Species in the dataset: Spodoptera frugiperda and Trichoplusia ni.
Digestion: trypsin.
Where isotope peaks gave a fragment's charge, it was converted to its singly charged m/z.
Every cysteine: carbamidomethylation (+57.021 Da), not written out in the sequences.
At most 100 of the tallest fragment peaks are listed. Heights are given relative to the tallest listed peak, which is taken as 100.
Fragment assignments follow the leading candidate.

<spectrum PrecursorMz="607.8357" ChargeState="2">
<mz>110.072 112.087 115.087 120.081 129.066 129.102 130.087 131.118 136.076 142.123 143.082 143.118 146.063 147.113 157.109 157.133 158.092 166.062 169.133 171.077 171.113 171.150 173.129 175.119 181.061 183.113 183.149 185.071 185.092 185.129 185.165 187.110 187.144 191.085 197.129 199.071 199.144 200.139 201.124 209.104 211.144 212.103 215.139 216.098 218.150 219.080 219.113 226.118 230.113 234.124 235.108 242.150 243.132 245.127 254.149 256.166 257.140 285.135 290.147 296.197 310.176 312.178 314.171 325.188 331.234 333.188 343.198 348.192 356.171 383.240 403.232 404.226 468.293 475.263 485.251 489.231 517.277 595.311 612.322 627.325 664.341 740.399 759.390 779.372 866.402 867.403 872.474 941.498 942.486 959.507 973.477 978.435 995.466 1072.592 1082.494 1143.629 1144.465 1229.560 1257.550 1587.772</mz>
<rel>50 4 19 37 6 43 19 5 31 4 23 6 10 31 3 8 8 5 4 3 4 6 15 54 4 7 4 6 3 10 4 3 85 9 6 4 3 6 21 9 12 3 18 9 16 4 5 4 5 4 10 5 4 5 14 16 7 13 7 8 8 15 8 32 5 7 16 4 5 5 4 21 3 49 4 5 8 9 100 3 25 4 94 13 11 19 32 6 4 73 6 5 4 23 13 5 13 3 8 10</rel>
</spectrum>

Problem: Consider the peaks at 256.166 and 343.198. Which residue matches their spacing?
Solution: A difference of 87.032 is observed; it matches serine (S), residue mass 87.032.

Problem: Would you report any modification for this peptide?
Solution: No.

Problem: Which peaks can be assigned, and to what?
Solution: 175.119 (y(1) +R), 333.188 (y(3) +AS), 404.226 (y(4) +A), 475.263 (y(5) +A), 612.322 (y(6) +H), 759.390 (y(7) +F), 872.474 (y(8) +L), 959.507 (y(9) +S), 1072.592 (y(10) +L), 1143.629 (y(11) +A), 143.082 (b(2) +AA), 256.166 (b(3) +L), 343.198 (b(4) +S), 157.109 (y(1)-H2O), 158.092 (y(1)-NH3), 245.127 (y(2)-NH3), 941.498 (y(9)-H2O), 942.486 (y(9)-NH3), 325.188 (b(4)-H2O), 115.087 (a(2)), 157.133 (internal AL-CO), 173.129 (internal LS-CO), 183.113 (internal LS-H2O), 185.129 (internal AL), 201.124 (internal LS), 209.104 (internal HA), 212.103 (internal AAS-H2O), 230.113 (internal AAS), 257.140 (internal FH-CO), 285.135 (internal FH), 348.192 (internal SLF), 356.171 (internal FHA), 485.251 (internal SLFH), 110.072 (immonium H), 112.087 (immonium R-NH3), 120.081 (immonium F)

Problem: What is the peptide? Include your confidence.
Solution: AALSLFHAAASR 0.99